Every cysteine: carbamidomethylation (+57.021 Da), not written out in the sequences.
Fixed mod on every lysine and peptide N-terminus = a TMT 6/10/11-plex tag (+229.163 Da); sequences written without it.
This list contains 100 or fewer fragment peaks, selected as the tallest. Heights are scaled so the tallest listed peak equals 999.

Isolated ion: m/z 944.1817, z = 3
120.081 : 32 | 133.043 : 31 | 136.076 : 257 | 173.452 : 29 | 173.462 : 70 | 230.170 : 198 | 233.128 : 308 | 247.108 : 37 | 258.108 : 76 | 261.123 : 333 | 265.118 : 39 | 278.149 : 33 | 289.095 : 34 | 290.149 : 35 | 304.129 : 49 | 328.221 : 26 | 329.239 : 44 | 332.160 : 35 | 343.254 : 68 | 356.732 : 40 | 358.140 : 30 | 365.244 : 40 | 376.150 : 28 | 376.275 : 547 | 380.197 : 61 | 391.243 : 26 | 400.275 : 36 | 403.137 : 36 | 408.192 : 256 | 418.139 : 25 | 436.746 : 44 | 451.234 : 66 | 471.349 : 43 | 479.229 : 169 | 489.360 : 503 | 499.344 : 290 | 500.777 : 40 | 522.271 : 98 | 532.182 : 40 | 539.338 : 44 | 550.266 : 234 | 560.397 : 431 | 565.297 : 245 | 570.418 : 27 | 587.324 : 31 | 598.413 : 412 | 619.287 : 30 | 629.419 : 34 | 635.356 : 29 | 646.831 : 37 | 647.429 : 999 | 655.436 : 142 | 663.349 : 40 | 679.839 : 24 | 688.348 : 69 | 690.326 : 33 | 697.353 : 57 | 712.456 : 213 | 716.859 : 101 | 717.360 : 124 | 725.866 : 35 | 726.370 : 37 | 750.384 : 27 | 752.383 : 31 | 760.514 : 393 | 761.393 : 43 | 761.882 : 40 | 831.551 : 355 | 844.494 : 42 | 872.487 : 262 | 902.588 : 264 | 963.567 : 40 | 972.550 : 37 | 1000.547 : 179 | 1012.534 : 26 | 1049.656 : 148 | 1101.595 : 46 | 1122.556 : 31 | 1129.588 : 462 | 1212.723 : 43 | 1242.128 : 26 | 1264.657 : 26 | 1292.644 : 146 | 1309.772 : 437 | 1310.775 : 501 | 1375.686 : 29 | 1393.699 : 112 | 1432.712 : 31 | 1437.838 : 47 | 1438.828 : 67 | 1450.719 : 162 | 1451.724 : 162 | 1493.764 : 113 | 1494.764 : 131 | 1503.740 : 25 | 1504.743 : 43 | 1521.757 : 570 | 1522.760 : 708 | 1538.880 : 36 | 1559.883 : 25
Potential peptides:
1. IGVVGGCQEYTGAPYFAAISALK - 99%
Modifications: only the fixed ones
Molecular formula: C124[13C]8H206N28[15N]2O36S
Error: +3.2 ppm
Bonds covered: 22 of 22
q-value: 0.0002
Taxon: Homo sapiens
Observed mass: 2829.523 Da
Order not shown by the fragments: none
Peak assignments: immonium F at 120.081, immonium C(cam) at 133.043, immonium Y at 136.076, whole tag at 230.170, int PY-CO at 233.128, int YT-H2O at 247.108, int QE at 258.108, int PY at 261.123, int YT at 265.118, int CQ at 289.095, int FAA at 290.149, int APY at 332.160, b1 at 343.254, y1 at 376.275, b2 at 400.275, int GGCQ at 403.137, int PYF at 408.192, int CQE at 418.139, a3 at 471.349, int APYF at 479.229, y2 at 489.360, b3 at 499.344, int PYFAA at 550.266, y3 at 560.397, a4 at 570.418, b4 at 598.413, y4-H2O at 629.419, y4 at 647.429, b5 at 655.436, int PYFAAI at 663.349, b6 at 712.456, y5 at 760.514, y6 at 831.551, a7 at 844.494, b7 at 872.487, y7 at 902.588, a8 at 972.550, b8 at 1000.547, y8 at 1049.656, a9 at 1101.595, b9 at 1129.588, y9 at 1212.723, a10 at 1264.657, b10 at 1292.644, y10 at 1309.772, y10 iso1 at 1310.775, b11-H2O at 1375.686, b11 at 1393.699, b12-H2O at 1432.712, y12 at 1437.838, b12 at 1450.719, b12 iso1 at 1451.724, a13 at 1493.764, a13 iso1 at 1494.764, b13-H2O at 1503.740, b13-NH3 at 1504.743, b13 at 1521.757, b13 iso1 at 1522.760, y13 at 1538.880

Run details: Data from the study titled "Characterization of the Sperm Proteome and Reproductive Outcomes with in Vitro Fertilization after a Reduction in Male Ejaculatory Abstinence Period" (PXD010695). The sample was prepared from Homo sapiens. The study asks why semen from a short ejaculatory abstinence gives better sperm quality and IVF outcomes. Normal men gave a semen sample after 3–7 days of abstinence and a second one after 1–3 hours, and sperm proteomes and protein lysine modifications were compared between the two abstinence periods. Digestion protease: trypsin. Instrument: Orbitrap Fusion (fragmentation by HCD).